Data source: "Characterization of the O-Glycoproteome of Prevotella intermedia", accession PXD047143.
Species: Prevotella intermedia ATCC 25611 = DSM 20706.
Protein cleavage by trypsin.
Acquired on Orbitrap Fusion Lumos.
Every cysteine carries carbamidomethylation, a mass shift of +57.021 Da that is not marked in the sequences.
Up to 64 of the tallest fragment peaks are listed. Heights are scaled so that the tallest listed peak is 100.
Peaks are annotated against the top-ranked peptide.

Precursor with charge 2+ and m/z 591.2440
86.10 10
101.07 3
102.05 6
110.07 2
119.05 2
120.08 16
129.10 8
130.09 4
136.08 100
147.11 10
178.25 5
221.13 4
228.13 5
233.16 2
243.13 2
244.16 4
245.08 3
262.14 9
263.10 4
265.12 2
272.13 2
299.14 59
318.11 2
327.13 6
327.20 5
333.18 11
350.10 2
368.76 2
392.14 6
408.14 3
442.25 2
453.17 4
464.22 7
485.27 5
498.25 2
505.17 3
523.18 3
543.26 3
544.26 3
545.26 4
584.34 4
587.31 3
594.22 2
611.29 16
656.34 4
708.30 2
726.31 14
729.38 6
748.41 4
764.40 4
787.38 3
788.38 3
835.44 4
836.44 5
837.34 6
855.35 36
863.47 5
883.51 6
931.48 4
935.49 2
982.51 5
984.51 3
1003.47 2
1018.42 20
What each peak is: 147.11 is y1+ +K, 262.14 is y2+ +D, 333.18 is y3+ +A, 464.22 is y4+ +M, 611.29 is y5+ +F, 726.31 is y6+ +D, 855.35 is y7+ +E, 1018.42 is y8+ +Y, 327.13 is b2+ +YY, 129.10 is y1-H2O+, 130.09 is y1-NH3+, 708.30 is y6-H2O+, 837.34 is y7-H2O+, 299.14 is a2+, 245.08 is internal ED, 263.10 is internal DF, 318.11 is internal MAD, 392.14 is internal EDF, 408.14 is internal YED, 523.18 is internal EDFM, 102.05 is imm(E), 120.08 is imm(F), 136.08 is imm(Y)
Shortlist:
1) YYEDFMADK (99%)
Modified residues: none; Calculated monoisotopic mass: 1180.4747 Da; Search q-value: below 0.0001